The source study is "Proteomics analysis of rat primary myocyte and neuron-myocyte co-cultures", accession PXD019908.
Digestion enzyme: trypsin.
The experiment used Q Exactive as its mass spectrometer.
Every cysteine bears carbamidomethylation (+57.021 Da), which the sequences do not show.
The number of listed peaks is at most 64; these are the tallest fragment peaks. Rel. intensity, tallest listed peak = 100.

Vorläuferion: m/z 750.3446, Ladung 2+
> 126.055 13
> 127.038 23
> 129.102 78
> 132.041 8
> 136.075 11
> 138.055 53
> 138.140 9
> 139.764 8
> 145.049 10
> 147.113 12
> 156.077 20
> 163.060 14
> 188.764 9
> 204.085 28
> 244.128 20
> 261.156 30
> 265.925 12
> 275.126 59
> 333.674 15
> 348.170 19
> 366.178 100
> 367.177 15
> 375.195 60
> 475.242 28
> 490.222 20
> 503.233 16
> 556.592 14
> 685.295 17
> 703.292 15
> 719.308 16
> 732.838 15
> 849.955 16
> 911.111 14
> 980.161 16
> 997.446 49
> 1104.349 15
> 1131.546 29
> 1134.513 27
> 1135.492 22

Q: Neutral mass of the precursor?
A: A neutral mass of 1498.675 Da follows from (m/z − 1.00728) × 2.

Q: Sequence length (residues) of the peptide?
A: Residues: 12.

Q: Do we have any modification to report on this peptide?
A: None to report.

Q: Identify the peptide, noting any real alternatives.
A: IDHHTDKYDNNK, 99%

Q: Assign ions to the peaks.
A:
ion	m/z
y1-H2O	129.102
imm(Y)	136.075
y1	147.113
y2-NH3	244.128
y2	261.156
internal HH	275.126
b3-H2O	348.170
b3	366.178
y3	375.195
a4	475.242
y4	490.222
b4	503.233
y11-NH3(2+)	685.295
b6	719.308
y8	997.446
y9	1134.513

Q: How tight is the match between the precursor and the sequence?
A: Taking 750.3473 as the calculated m/z, the error equals -3.6 ppm.

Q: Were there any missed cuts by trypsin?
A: 1; cleavage was missed after K7.

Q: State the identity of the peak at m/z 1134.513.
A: m/z 1134.513: y9, the last 9 residues (HTDKYDNNK), charge 1+.

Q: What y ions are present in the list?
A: y1, y2, y3, y4, y8 and y9.